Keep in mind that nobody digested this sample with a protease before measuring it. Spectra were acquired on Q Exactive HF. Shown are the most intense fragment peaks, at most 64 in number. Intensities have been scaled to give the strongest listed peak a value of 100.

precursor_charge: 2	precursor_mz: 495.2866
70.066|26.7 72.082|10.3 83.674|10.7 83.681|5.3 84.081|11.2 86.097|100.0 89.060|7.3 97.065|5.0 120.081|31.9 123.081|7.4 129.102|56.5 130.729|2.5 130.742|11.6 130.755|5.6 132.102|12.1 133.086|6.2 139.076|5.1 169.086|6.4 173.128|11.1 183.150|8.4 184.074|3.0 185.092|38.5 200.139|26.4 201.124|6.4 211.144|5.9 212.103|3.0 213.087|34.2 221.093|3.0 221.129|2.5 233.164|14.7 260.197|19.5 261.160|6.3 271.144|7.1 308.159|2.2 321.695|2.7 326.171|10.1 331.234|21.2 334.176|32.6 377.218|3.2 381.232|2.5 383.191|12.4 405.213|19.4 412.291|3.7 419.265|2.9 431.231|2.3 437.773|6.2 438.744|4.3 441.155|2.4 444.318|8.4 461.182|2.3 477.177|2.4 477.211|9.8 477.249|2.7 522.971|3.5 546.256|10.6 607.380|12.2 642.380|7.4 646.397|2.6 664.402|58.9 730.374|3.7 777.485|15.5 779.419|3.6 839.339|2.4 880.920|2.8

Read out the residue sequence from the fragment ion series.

The precursor's neutral mass is 988.559 Da, given m/z 495.2866 and charge 2+.

y fragments, read from the C-terminus, starting with one water and one proton (19.018):
y1 132.102: +113.084 = L/I
y2 260.197: +128.095 = K
y3 331.234: +71.037 = A
y4 444.318: +113.084 = L/I
y5 607.380: +163.062 = Y
y6 664.402: +57.022 = G
y7 777.485: +113.083 = L/I
Whole peptide (MH+) minus the last y ion: 212.08 = a mass that would fit D + P

b series | from N-terminus | start H+ (1.007):
b2 213.087: +212.080 = a mass that would fit D + P
b3 326.171: +113.084 = L/I
b4 383.191: +57.020 = G
b5 546.256: +163.065 = Y
b7 730.374: +184.118 = a mass that would fit A + L/I
How far from the last b ion to MH+ minus water? 241.18 = a mass that would fit K + L/I

Partial sequence: [212.080]LGYLAKL. Each L may be isoleucine.

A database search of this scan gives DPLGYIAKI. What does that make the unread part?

212.080: DP, 212.080 by calculation
Its calculated mass is 988.559 Da, and the precursor gives 988.559.

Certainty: high
Fragment assignments: {"Imm-P": 70.066, "Imm-K-NH3": 84.081, "Imm-L/I": 86.097, "y1+": 132.102, "internal PL-CO": 183.150, "a2+": 185.092, "internal AK": 200.139, "internal PL": 211.144, "b2+": 213.087, "internal GY": 221.093, "y2+": 260.197, "b3-H2O+": 308.159, "b3+": 326.171, "y3+": 331.234, "internal LGY": 334.176, "b4+": 383.191, "internal GYIA": 405.213, "internal PLGY": 431.231, "y8++": 437.773, "y4+": 444.318, "b5+": 546.256, "y5+": 607.380, "y6+": 664.402, "b7+": 730.374, "y7+": 777.485}